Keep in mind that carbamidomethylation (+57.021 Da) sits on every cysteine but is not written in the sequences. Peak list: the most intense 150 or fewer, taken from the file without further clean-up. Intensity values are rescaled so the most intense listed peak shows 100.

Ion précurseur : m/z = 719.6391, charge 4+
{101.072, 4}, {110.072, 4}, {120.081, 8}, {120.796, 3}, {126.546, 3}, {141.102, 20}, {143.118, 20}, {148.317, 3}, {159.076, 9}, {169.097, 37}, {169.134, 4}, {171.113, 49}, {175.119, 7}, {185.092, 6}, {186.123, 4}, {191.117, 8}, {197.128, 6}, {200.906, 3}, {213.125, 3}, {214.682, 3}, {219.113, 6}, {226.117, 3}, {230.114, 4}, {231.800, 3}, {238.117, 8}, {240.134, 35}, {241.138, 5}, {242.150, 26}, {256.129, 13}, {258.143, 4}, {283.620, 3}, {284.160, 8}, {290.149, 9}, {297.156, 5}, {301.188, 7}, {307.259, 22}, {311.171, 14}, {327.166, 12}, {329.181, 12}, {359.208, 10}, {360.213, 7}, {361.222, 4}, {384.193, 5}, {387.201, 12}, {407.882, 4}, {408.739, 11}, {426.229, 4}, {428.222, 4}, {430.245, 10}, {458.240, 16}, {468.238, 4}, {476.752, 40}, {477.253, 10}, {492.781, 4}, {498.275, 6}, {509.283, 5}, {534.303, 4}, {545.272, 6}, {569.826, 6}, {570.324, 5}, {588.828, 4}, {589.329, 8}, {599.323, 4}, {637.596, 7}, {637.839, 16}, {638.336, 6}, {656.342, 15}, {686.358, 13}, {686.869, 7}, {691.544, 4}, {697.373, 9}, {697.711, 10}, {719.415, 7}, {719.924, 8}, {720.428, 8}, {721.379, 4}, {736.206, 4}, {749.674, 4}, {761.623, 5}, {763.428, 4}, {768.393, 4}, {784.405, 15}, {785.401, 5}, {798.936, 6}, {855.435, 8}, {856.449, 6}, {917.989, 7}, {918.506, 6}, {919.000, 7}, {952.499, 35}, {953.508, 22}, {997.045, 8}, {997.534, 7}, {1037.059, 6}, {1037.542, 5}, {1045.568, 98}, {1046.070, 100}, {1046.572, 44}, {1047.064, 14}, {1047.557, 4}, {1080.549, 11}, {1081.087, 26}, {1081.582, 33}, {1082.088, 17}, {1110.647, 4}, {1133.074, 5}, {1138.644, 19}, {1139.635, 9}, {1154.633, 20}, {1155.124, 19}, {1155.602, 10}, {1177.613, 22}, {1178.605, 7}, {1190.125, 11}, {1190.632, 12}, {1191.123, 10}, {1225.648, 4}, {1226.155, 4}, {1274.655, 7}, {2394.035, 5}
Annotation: 175.119 y1 +R, 361.222 y3 +SV, 498.275 y4 +H, 599.323 y5 +T, 656.342 y6 +G, 784.405 y7 +Q, 855.435 y8 +A, 428.222 y8++, 952.499 y9 +P, 476.752 y9++, 1080.549 y11 +GA, 1177.613 y12 +P, 1274.655 y13 +P, 637.839 y13++, 686.358 y14++ +P, 917.989 y18++, 997.045 y20++ +SA, 1045.568 y21++ +P, 697.373 y21+++, 1081.087 y22++ +A, 1154.633 y23++ +F, 1190.125 y24++ +A, 1225.648 y25++ +A, 171.113 b2 +VA, 242.150 b3 +A, 329.181 b4 +S, 426.229 b5 +P, 384.193 y7-NH3++, 468.238 y9-NH3++, 1037.059 y21-NH3++, 311.171 b4-H2O, 768.393 b9-H2O, 918.506 b20-NH3++, 143.118 a2, 301.188 a4, 141.102 int(PA-CO), 159.076 int(AS), 169.097 int(PA), 185.092 int(SP), 191.117 int(AF-CO), 219.113 int(AF), 226.117 int(PGA), 230.114 int(AAS), 238.117 int(ASP-H2O), 240.134 int(PAA), 256.129 int(ASP), 290.149 int(AAF), 297.156 int(PAQ), 327.166 int(AASP), 387.201 int(PAAF), 458.240 int(PAAFA), 509.283 int(PSAPR), 101.072 imm. Q, 110.072 imm. H, 120.081 imm. F, 241.138 int(PAA) isotope, 477.253 y9++ isotope, 638.336 y13++ isotope, 697.711 y21+++ isotope, 919.000 b20-NH3++ isotope, 953.508 y9 isotope, 1046.070 y21++ isotope, 1046.572 y21++ 2nd isotope, 1047.064 y21++ 3rd isotope, 1081.582 y22++ isotope, 1082.088 y22++ 2nd isotope, 1155.124 y23++ isotope, 1190.632 y24++ isotope, 1191.123 y24++ 2nd isotope, 1226.155 y25++ isotope
Peptide: VAASPAAFAPSAPRPLPPPGAPAQGTHSVR
Match confidence: 99%
PTMs: none | Formula: C129H203N39O36 | Theoretical neutral mass: 2874.5253 Da | Share of listed intensity explained: 78% | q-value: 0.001 | Order not fixed by the main ion series: V1-A2, S11-A12, P13-L16, G20-A21, S28-V29

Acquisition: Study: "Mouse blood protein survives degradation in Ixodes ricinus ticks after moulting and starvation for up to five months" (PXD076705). Organism of origin: Ixodes ricinus. Pooled ticks were crushed in PBS with protease inhibitor, then reduced, alkylated and cleaned by SP3. Trypsin/Lys-C digest; nano C18 LC with a 66 min gradient; Q Exactive data-dependent acquisition, top 12. Experimental condition: material: whole tick protein extract (pooled ticks). The peptides come from proteins digested with trypsin. Tandem mass spectra were obtained on Q Exactive HF by means of HCD fragmentation.